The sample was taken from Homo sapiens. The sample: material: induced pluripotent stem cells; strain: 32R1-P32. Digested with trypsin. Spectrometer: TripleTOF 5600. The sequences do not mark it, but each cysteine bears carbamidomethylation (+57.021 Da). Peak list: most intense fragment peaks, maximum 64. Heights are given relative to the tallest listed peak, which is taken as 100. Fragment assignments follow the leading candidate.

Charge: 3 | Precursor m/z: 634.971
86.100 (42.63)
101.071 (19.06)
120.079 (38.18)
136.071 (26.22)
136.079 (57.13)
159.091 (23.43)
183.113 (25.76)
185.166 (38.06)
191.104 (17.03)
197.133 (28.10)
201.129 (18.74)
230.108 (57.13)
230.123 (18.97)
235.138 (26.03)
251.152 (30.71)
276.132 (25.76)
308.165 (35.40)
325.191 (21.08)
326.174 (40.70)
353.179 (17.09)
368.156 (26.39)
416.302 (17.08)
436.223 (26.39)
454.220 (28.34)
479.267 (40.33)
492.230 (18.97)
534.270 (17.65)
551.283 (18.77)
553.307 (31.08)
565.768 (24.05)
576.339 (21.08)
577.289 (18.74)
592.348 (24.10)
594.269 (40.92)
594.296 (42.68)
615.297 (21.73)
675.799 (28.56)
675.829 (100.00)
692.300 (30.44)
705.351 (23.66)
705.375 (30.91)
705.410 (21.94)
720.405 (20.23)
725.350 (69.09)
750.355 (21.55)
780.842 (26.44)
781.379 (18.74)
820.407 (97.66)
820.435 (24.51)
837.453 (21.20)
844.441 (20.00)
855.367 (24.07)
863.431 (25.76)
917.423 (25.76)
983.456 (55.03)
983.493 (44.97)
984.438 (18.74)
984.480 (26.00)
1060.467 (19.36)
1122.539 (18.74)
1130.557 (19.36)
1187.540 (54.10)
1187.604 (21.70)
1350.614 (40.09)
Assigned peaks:
ion	m/z
y3+ +LRK	416.302
y4+ +C	576.339
y5+ +E	705.375
y6+ +D	820.407
y7+ +Y	983.456
y7++	492.230
y8++ +F	565.768
y9+ +G	1187.540
y9++	594.269
y10+ +Y	1350.614
y10++	675.799
y11++ +V	725.350
b3+ +[Gln->pyro-Glu]-QIT	326.174
b5+ +QV	553.307
b3-H2O+	308.165
b4-H2O+	436.223
imm Q	101.071
imm F	120.079
Call: [Gln->pyro-Glu]-QITQVYGFYDECLRK
Probability: 99%
Modifications: cyclisation to pyroglutamate on the N-terminus; Elemental formula: C86H127N21O26S; Calculated mass: 1901.8982 Da; Intensity explained: 35%; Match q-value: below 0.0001; Precursor neutral mass: 1901.891 Da